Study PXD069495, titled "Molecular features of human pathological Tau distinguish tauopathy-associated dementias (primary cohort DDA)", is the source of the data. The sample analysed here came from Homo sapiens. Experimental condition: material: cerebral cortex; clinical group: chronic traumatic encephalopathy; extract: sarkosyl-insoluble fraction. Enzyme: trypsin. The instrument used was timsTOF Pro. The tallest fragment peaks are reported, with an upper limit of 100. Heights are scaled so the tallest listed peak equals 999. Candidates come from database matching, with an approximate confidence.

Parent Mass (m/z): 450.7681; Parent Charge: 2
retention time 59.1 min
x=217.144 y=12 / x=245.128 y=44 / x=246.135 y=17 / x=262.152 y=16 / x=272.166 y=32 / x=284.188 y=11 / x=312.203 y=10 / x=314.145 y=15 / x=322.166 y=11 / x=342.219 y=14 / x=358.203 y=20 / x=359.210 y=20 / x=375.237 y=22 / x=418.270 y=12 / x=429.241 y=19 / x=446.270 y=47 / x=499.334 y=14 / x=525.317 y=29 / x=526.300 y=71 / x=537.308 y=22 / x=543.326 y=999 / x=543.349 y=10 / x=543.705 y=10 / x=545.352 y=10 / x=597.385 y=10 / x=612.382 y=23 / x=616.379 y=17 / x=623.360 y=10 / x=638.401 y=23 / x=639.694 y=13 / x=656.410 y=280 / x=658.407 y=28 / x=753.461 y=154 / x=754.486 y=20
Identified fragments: 358.203 (y3 +NPK) | 656.410 (y6 +IKG) | 753.461 (y7 +P) | 245.128 (b2 +FP) | 543.326 (b5 +IKG) | 272.166 (b5^2) | 525.317 (b5-H2O) | 526.300 (b5-NH3)
Proposed sequence: FPIKGNPK (moderate, 75%)